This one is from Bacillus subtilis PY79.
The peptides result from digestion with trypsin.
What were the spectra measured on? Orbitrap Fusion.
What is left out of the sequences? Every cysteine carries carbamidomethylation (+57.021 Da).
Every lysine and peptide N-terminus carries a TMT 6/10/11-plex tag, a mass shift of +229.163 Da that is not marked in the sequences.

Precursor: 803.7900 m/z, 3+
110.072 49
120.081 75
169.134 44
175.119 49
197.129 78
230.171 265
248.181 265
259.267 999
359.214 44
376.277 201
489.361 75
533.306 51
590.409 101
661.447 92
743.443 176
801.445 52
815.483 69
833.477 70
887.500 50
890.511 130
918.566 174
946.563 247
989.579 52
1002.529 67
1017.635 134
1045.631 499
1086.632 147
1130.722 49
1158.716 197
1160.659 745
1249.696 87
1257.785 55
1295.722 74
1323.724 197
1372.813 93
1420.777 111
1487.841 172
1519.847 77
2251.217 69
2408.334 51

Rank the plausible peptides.
EKLTDDYPVFPISAVTR (prob. 99%)

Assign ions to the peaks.
120.081 F immonium, 175.119 y1, 230.171 cleaved tag, 359.214 b1, 533.306 y5, 743.443 y7, 890.511 y8, 989.579 y9, 1017.635 a5, 1045.631 b5, 1086.632 y10, 1160.659 b6, 1249.696 y11, 1295.722 a7, 1323.724 b7, 1420.777 b8, 1519.847 b9

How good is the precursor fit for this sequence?
The computed m/z is 803.7858; the error is therefore +5.2 ppm.

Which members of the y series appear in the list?
y1, y5, y7, y8, y9, y10 and y11.

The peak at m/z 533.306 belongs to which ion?
m/z 533.306: y5, the last 5 residues (SAVTR), charge 1+.